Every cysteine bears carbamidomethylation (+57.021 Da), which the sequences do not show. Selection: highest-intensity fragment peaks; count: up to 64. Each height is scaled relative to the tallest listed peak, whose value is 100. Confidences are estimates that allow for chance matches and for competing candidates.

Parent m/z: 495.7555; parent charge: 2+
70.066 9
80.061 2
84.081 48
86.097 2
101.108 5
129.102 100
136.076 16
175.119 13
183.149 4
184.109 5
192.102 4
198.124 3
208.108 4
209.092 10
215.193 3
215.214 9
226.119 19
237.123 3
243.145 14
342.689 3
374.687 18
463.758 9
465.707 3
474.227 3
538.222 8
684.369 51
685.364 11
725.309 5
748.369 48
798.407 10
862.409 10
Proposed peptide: KNPIM(+15.99)SER, probability 99%
PTMs: oxidation on M5
Formula: C40H71N13O14S
Theoretical neutral mass: 989.4964 Da
Error: +0.0 ppm
Bond coverage: 3 of 7
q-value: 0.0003
Source protein: Adenylosuccinate lyase (purB, Q0RB98)
Order not fixed by the main ion series: P3-E7
Annotated peaks:
mz,ion
684.369,y6-CH4SO
84.081,K-NH3 immonium
748.369,y6
226.119,b2-NH3
374.687,y6++
243.145,b2
175.119,y1
798.407,y7-CH4SO
862.409,y7
70.066,P immonium
463.758,precursor-CH4SO++
101.108,a1
474.227,y4-CH4SO
342.689,y6-CH4SO++
86.097,L/I immonium

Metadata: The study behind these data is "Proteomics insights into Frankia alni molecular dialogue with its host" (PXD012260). The sample was prepared from Frankia alni ACN14a. Recorded for this sample: strain: ACN14a. Protein digestion was performed with trypsin. Instrument = Q Exactive.